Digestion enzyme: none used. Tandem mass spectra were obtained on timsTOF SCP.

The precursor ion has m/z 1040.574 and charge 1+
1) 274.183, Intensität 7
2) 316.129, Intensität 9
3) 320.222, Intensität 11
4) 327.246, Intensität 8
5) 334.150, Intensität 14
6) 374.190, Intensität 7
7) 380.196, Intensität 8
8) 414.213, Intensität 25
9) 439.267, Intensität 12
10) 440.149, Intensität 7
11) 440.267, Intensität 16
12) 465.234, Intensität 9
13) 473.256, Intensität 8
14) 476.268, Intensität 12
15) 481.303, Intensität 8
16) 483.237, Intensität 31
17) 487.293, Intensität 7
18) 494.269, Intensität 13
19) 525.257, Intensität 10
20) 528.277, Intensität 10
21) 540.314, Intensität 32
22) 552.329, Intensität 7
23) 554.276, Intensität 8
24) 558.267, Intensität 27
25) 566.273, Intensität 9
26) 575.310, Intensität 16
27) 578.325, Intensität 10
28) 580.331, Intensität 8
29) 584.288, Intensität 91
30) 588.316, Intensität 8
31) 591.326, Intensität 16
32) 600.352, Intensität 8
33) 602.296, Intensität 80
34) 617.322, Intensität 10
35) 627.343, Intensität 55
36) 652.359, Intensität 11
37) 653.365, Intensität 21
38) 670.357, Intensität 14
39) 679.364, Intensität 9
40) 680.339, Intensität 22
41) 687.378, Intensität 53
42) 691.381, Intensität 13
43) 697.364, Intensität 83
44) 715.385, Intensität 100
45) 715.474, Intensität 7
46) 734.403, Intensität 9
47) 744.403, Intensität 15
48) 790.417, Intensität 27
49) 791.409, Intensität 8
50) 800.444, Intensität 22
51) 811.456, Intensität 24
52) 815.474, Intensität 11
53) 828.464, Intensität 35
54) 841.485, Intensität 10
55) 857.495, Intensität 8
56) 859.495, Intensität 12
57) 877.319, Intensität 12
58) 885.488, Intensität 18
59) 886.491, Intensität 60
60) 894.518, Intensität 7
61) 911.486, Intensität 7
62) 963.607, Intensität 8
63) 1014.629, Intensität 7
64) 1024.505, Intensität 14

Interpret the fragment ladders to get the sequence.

Since the precursor at m/z 1040.574 has charge 1+, its neutral mass is 1039.567 Da.

y ions read from the C-terminal end; the starting point is water plus a proton (19.018):
y ion 439.267: +420.249 = an unread stretch
y ion 540.314: +101.047 = T
y ion 627.343: +87.029 = S
y ion 790.417: +163.074 = Y
End of the y ladder to MH+: 250.16 = perhaps H + L/I (order unknown)

b-ion series, N-terminus onward, starting at 1.007 (a proton):
b ion 414.213: +413.206 = an unread stretch
b ion 602.296: +188.083 = perhaps S + T (order unknown)
b ion 715.385: +113.089 = L/I
b ion 828.464: +113.079 = L/I
b ion 885.488: +57.024 = G
From the last b ion up to MH+ less water: 137.08 = H

That gives [250.16 Da]YSTLLGH; these steps do not settle the rest. L is written for L/I.

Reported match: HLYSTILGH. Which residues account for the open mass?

HL weighs 250.143, for the gap of 250.16.
The peptide's calculated mass is 1039.545 Da.

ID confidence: secure
Annotated peaks: 414.213 [b3], 439.267 [y4], 465.234 [LYST internal], 483.237 [b4-H2O], 540.314 [y5], 584.288 [b5-H2O], 602.296 [b5], 627.343 [y6], 687.378 [a6], 697.364 [b6-H2O], 715.385 [b6], 790.417 [y7], 791.409 [y7 isotope], 828.464 [b7], 857.495 [a8], 885.488 [b8]